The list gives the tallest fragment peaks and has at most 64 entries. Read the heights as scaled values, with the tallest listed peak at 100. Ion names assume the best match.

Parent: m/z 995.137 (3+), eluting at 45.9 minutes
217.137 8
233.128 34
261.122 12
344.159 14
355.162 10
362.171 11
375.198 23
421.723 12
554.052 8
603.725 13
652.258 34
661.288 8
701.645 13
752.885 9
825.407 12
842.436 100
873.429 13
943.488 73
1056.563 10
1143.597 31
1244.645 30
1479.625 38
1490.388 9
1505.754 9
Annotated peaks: 375.198 y3 +NNK; 842.436 y7; 421.723 y7^2+; 943.488 y8 +T; 1056.563 y9 +I; 1143.597 y10 +S; 1244.645 y11 +T; 752.885 y13^2+ +PY; 873.429 b7; 1479.625 b13; 825.407 y7-17; 217.137 a2; 233.128 PY-28 internal; 261.122 PY internal; 344.159 PYT-18 internal; 355.162 PQE internal; 362.171 PYT internal
Matches:
* IMQTYHVNM[Oxidation]SGSNPYTSITPQEINNK (fair, 80%)
* IM[Oxidation]QTYHVNMSGSNPYTSITPQEINNK (speculative, 10%)
The site of the modification is ambiguous.
Neutral mass: 2982.389 Da

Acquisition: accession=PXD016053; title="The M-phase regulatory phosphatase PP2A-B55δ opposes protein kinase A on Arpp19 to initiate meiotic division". The sample was prepared from Xenopus laevis. The study asks which phosphatase dephosphorylates Arpp19 at serine 109 to release Xenopus oocytes from prophase arrest in response to progesterone, and identifies PP2A-B55δ. Proteomic analysis by LC-MS/MS was used in support of this work. Proteins trypsin-digested overnight, desalted on ZipTip C18; nanoLC (50 cm PepMap C18, 98 min gradient) on Q Exactive Plus, full scan 70,000 resolution, HCD Top20 data-dependent MS/MS. Protein cleavage by trypsin. Instrument = Q Exactive Plus.